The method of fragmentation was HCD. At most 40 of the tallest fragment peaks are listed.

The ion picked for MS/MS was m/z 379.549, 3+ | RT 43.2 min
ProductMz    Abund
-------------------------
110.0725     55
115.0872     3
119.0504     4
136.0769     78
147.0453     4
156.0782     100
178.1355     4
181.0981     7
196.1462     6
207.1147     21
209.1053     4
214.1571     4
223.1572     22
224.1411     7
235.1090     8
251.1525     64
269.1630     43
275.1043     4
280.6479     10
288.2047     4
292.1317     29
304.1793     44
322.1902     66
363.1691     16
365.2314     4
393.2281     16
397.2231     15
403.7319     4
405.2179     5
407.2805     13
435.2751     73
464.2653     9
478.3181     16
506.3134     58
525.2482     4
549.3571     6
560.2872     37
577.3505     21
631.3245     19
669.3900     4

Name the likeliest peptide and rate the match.
HLALAAYQIH, almost certain, 99%

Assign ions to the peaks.
| m/z | ion |
|---|---|
| 110.0725 | Imm-H |
| 136.0769 | Imm-Y |
| 156.0782 | y1 |
| 207.1147 | internal AY-28 |
| 223.1572 | a2 |
| 235.1090 | internal AY |
| 251.1525 | b2 |
| 269.1630 | y2 |
| 280.6479 | y4^2+ |
| 292.1317 | internal YQ |
| 304.1793 | b3-18 |
| 322.1902 | b3 |
| 363.1691 | internal AYQ |
| 397.2231 | y3 |
| 405.2179 | internal YQI |
| 407.2805 | a4 |
| 435.2751 | b4 |
| 478.3181 | a5 |
| 506.3134 | b5 |
| 549.3571 | a6 |
| 560.2872 | y4 |
| 577.3505 | b6 |
| 631.3245 | y5 |

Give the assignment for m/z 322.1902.
mz=322.1902; ion=b3; description=the first 3 residues (HLA), charge 1+

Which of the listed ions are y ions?
y1, y2, y3, y4 and y5.

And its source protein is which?
Hyaluronidase-3 (HYAL3, O43820), residues 104 to 113.